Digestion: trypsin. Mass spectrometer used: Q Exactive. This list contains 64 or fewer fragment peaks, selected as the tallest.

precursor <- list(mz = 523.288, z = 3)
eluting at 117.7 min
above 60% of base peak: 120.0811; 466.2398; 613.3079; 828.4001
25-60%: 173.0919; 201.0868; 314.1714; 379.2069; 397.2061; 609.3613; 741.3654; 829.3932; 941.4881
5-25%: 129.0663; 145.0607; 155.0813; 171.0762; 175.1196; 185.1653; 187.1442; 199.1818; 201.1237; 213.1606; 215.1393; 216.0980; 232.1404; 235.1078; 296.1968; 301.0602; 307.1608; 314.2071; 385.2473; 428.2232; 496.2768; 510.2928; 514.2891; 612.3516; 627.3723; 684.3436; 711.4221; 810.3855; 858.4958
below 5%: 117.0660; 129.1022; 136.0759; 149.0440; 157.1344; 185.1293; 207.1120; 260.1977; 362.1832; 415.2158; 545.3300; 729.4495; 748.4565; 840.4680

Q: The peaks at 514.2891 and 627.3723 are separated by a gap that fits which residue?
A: The two peaks differ by 113.0832; this matches leucine or isoleucine (L/I), residue mass 113.0841.

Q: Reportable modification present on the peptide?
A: The answer is no.

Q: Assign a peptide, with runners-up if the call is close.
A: AELVTIISGAFSFGR
Est. probability: 99%
Next best: n/a

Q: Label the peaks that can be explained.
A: 175.12: y1, 232.14: y2, 379.21: y3, 466.24: y4, 613.31: y5, 307.16: y5++, 684.34: y6, 741.37: y7, 828.40: y8, 941.49: y9, 201.09: b2, 314.17: b3, 514.29: b5, 627.37: b6, 362.18: y3-NH3, 810.39: y8-H2O, 496.28: b5-H2O, 609.36: b6-H2O, 173.09: a2, 117.07: int. SG-CO, 129.07: int. GA, 145.06: int. SG, 185.17: int. LV-CO, 187.14: int. TI-CO, 201.12: int. VT, 207.11: int. FS-CO, 213.16: int. LV, 215.14: int. TI, 216.10: int. SGA, 235.11: int. FS, 296.20: int. LVT-H2O, 314.21: int. LVT, 120.08: imm F

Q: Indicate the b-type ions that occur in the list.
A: b2, b3, b5 and b6.

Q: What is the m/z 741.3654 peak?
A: m/z: 741.3654 | Ion: y7 | Description: the last 7 residues (GAFSFGR), charge 1+

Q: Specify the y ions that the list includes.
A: y1, y2, y3, y4, y5, y6, y7, y8 and y9.

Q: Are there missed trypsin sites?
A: No.